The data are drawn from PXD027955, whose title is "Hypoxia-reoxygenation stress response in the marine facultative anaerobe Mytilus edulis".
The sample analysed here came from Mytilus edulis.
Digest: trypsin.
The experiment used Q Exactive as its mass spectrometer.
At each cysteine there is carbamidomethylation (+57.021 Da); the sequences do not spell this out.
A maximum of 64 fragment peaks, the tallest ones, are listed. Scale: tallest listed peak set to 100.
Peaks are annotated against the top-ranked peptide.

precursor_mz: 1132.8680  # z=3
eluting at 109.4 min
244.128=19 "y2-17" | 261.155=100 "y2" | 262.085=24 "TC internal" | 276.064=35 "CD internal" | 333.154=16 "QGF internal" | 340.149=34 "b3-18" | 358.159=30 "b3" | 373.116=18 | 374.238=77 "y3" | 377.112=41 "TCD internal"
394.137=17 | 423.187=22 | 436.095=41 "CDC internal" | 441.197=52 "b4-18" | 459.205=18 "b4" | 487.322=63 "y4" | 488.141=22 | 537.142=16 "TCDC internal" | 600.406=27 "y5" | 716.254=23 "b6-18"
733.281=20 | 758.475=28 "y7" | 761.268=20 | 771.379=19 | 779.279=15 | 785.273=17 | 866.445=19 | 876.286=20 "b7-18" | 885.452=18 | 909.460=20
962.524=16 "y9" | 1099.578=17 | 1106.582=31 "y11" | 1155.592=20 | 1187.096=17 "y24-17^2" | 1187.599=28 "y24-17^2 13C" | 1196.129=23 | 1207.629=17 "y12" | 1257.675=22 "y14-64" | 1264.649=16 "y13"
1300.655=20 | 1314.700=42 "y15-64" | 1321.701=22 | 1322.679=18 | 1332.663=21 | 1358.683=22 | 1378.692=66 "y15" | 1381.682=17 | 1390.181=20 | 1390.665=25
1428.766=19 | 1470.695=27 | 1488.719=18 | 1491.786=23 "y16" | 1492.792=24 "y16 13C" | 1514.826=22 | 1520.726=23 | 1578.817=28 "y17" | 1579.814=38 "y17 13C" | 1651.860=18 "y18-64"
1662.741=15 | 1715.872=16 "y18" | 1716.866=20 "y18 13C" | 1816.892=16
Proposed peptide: EVETCDCLQGFQLTHSLGGGTGSGM[Oxidation]GTLLINK
Certainty: high
Chemical formula: C141H230N40O51S3; Theoretical neutral mass: 3395.5796 Da; Matched intensity: 65%; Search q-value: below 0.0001; Protein: Tubulin beta chain (MEDL_33611, A0A8S3SIJ5)